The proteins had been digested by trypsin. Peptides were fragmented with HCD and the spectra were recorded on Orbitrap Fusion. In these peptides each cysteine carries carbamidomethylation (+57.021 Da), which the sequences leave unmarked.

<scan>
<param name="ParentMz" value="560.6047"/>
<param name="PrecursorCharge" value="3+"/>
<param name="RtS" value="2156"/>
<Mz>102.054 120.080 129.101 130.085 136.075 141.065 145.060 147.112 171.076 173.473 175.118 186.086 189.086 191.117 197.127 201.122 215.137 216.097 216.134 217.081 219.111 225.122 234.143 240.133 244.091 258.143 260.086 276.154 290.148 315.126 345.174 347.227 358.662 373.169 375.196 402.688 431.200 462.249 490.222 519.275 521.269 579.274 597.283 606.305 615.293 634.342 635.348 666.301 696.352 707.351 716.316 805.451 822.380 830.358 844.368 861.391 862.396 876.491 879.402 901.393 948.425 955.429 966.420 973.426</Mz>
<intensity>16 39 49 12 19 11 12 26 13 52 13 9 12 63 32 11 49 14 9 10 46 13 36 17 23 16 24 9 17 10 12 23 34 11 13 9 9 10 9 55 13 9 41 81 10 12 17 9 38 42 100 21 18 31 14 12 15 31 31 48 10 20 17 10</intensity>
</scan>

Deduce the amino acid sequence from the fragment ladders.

Precursor m/z 560.6047 at 3+ works out to 1678.792 Da neutral mass.

y-ion ladder, read starting at the C-terminus, from H2O plus a proton (19.018):
y1 147.112: +128.094 = K
y2 234.143: +87.031 = S
y3 347.227: +113.084 = L/I
y4 462.249: +115.022 = D
y5 519.275: +57.026 = G
y6 606.305: +87.030 = S
y7 707.351: +101.046 = T
y8 822.380: +115.029 = D
y9 879.402: +57.022 = G
y10 966.420: +87.018 = S
From the last y ion to the whole peptide (MH+): 713.38 = unidentified residues

Putting the steps together: [gap 713.38]SGDTSGDLSK. This is not a full sequence. Mass does not tell L from I, so L stands for either.

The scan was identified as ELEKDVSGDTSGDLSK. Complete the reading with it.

713.38: ELEKDV, 713.360 by calculation
Total: 1678.790 Da calculated, 1678.792 Da from the precursor.

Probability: 99%
Matched peaks:
m/z 102.05: a_1
m/z 129.10: y_1-H2O
m/z 130.09: y_1-NH3
m/z 145.06: internal SG
m/z 147.11: y_1
m/z 171.08: internal TS-H2O
m/z 189.09: internal TS
m/z 201.12: internal LS
m/z 215.14: a_2
m/z 216.13: y_2-H2O
m/z 217.08: internal DT
m/z 225.12: b_2-H2O
m/z 234.14: y_2
m/z 240.13: internal EK-H2O
m/z 258.14: internal EK
m/z 260.09: internal SGD
m/z 345.17: y_7-H2O 2+
m/z 347.23: y_3
m/z 373.17: internal EKD
m/z 402.69: y_8-H2O 2+
m/z 431.20: y_9-H2O 2+
m/z 462.25: y_4
m/z 519.28: y_5
m/z 597.28: b_5-H2O
m/z 606.31: y_6
m/z 615.29: b_5
m/z 696.35: b_6-H2O
m/z 707.35: y_7
m/z 822.38: y_8
m/z 861.39: y_9-H2O
m/z 879.40: y_9
m/z 948.43: y_10-H2O
m/z 955.43: b_9-H2O
m/z 966.42: y_10
Likely interfering peptide: AFANPEDAER [z=2] - y_1 175.12, b_2 219.11, b_3 290.15, y_3 375.20, y_4 490.22, y_6 716.32, y_7 830.36, y_8 901.39